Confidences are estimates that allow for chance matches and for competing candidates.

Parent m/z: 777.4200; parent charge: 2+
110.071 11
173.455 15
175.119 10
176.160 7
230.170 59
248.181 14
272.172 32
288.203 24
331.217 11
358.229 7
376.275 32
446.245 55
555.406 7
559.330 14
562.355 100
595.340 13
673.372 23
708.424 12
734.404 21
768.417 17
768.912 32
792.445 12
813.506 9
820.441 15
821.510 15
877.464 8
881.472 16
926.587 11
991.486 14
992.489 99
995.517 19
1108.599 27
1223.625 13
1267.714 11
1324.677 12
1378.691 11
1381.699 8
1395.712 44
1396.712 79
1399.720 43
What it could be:
- [TMT6plex]-TDLNFGDWK[TMT6plex] (secure)
PTMs: a TMT 6/10/11-plex tag on the N-terminus and a TMT 6/10/11-plex tag on K9 | Elemental formula: C66[13C]8H110N14[15N]2O20 | Monoisotopic mass: 1552.8291 Da | Mass error: -2.4 ppm | Share of listed intensity explained: 58% | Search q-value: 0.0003 | Source protein: DmX-like protein 1 (DMXL1, Q9Y485) | Protein's organism: Homo sapiens | Order taken from the database: none
Assigned peaks: 376.275 y1; 562.355 y2; 734.404 y4; 881.472 y5; 995.517 y6; 1108.599 y7; 1223.625 y8; 331.217 b1; 446.245 b2; 559.330 b3; 673.372 b4; 820.441 b5; 877.464 b6; 992.489 b7; 792.445 a5; 768.417 precursor-H2O^2+; 768.912 precursor-NH3^2+; 230.170 whole tag

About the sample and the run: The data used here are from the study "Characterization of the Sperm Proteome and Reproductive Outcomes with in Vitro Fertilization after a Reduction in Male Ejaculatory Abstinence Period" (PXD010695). This one is from Homo sapiens. The sample: material: sperm from semen; clinical group: normal. The enzyme used for digestion was trypsin. How were the spectra acquired? On Orbitrap Fusion, using HCD.